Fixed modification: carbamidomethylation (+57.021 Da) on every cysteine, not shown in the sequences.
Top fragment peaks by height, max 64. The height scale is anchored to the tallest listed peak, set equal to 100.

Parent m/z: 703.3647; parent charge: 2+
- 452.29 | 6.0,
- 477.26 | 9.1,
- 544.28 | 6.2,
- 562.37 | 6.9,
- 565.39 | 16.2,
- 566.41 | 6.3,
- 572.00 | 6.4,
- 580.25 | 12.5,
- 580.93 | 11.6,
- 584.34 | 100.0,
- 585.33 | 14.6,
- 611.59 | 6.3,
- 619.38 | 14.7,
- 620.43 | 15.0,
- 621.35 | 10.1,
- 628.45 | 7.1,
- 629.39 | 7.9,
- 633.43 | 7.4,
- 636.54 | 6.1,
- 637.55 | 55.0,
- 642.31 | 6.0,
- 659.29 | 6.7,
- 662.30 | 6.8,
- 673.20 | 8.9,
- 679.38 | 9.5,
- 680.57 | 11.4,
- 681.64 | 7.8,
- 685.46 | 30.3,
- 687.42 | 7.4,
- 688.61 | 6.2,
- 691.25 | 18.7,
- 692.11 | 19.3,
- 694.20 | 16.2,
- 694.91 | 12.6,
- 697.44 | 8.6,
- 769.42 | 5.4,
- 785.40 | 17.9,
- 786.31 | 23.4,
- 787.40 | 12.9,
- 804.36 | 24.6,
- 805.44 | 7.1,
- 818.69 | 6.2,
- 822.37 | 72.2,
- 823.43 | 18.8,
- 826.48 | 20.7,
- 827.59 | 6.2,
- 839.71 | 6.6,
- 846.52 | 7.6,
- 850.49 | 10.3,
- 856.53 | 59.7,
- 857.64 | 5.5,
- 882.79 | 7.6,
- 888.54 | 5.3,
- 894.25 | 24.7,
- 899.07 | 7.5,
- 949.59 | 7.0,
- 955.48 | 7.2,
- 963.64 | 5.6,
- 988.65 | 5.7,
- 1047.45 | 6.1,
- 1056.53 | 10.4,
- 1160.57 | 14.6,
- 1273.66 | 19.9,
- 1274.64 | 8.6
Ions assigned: 584.34 [y5] | 822.37 [b7] | 804.36 [b7-H2O] | 826.48 [y7] | 1273.66 [b11] | 823.43 [b7 iso1] | 691.25 [b6-H2O] | 694.20 [p-H2O++] | 585.33 [y5 iso1] | 1160.57 [b10] | 580.25 [b5] | 1056.53 [y9] | 679.38 [y6-H2O] | 1274.64 [b11 iso1] | 697.44 [y6] | 955.48 [y8] | 805.44 [b7-H2O iso1] | 562.37 [b5-H2O] | 827.59 [y7 iso1] | 1047.45 [b9]
Candidate peptides:
- SYVTEELPQLIN, 99%
Formula: C63H100N14O22; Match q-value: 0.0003; Protein: S-formylglutathione hydrolase (ESD, P10768); Location: 122-133; Organism: Homo sapiens; Observed mass: 1404.715 Da; Order taken from the database: S1-V3, P8-Q9

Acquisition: The origin of the sample is Homo sapiens. Sample details: method: Orbitrap Fusion Lumos, chymotrypsin digest, CID. Protease used: chymotrypsin. How were the ions fragmented? By CID. Fragment m/z values are accurate only to about 0.5.